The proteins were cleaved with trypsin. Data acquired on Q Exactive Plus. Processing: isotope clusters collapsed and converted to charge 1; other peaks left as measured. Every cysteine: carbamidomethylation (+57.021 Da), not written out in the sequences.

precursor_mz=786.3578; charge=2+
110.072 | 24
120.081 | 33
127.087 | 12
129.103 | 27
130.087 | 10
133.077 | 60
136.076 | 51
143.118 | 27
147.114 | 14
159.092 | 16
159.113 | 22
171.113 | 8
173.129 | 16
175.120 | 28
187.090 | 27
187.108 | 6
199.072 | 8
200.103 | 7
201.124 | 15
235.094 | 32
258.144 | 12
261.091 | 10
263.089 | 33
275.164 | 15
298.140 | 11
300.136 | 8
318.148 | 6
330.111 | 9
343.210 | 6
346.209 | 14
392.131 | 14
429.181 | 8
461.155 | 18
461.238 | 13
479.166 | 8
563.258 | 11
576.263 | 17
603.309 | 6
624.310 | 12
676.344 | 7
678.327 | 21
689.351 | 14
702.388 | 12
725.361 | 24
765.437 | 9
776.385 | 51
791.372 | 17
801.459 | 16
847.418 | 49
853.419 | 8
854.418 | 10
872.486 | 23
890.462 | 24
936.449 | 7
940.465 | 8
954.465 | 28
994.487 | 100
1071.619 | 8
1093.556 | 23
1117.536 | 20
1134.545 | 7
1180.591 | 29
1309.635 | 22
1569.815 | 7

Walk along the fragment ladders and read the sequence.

A precursor at m/z 786.3578 with charge 2+ means a neutral mass of 1570.701 Da.

y ions: C-terminus first, starting mass water plus a proton (19.018):
y1 147.114: +128.096 = K
y3 346.209: +199.095 = perhaps A + Q (order unknown)
y4 461.238: +115.029 = D
y5 576.263: +115.025 = D
y6 689.351: +113.088 = L/I
y7 776.385: +87.034 = S
y8 847.418: +71.033 = A
y9 994.487: +147.069 = F
y10 1093.556: +99.069 = V
y11 1180.591: +87.035 = S
y12 1309.635: +129.044 = E
Difference between MH+ and the last y ion: 262.07 = perhaps D + M(+15.99), or M + M (order unknown)

b series, N-terminal end first, starting from the mass of a proton (1.007):
b2 263.089: +262.082 = perhaps D + F, or D + M(+15.99), or M + M (order unknown)
b3 392.131: +129.042 = E
b4 479.166: +87.035 = S

Partial sequence: <262.082>ESVFASLDD<199.095>K. Any L could be I.

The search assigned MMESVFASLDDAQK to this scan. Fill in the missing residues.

The gap of 262.082 is MM, calculated 262.081.
The gap of 199.095 is AQ, calculated 199.096.
The whole peptide comes to 1570.701 Da, against 1570.701 measured.

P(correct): 0.99
Ion assignments: immonium F 120.081, y(1)-18 129.103, y(1)-17 130.087, y(1) 147.114, int. SV-28 159.113, int. SL-28 173.129, int. SV 187.108, int. AQ 200.103, int. SL 201.124, a(2) 235.094, y(2)-17 258.144, int. ME 261.091, b(2) 263.089, y(3) 346.209, b(3) 392.131, b(4)-18 461.155, y(4) 461.238, b(4) 479.166, y(5) 576.263, y(6) 689.351, y(7) 776.385, y(8) 847.418, y(9) 994.487, y(10) 1093.556, y(11) 1180.591, y(12) 1309.635